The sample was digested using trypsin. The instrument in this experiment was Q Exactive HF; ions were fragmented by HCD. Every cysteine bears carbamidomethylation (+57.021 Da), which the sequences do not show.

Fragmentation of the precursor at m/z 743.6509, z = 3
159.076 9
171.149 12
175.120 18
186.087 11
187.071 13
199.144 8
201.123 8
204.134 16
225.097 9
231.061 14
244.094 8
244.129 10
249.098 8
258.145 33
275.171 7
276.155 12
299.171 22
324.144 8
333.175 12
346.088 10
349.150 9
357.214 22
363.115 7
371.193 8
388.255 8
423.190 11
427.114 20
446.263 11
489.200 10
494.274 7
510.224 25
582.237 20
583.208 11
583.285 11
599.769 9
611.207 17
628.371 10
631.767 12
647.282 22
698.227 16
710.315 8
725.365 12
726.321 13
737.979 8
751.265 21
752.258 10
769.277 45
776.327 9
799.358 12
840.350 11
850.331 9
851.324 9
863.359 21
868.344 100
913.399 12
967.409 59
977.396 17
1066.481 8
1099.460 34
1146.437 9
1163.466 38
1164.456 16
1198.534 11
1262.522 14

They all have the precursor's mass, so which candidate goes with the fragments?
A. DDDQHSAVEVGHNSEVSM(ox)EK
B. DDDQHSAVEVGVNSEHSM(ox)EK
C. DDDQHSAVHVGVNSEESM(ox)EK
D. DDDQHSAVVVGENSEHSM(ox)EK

DDDQHSAVVVGENSEHSM(ox)EK, labeled D.

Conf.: 99%
What each peak is: 868.344 b8, 967.409 b9, 769.277 b7, 1163.466 y10, 1099.460 y10-CH4SO, 258.145 y2-H2O, 510.224 y4, 357.214 int. SAVV, 647.282 y5, 863.359 y7, 751.265 b7-H2O, 582.237 y10²⁺, 977.396 y8, 611.207 b5, 698.227 b6, 231.061 b2, 1262.522 y11, 187.071 int. GE, 913.399 y8-CH4SO, 799.358 y7-CH4SO, 171.149 int. VV-CO, 631.767 y11²⁺, 276.155 y2, 583.208 a5, 1198.534 y11-CH4SO, 840.350 a8, 583.285 y5-CH4SO, 423.190 y3, 489.200 y8²⁺, 752.258 b7-NH3, 346.088 b3, 159.076 int. SA, 776.327 y6, 225.097 int. HS, 851.324 b8-NH3, 850.331 b8-H2O, 1146.437 y10-NH3, 599.769 y11-CH4SO²⁺, 737.979 parent-NH3³⁺, 324.144 y5²⁺, 1066.481 b10, 199.144 int. VV, 244.094 int. DQ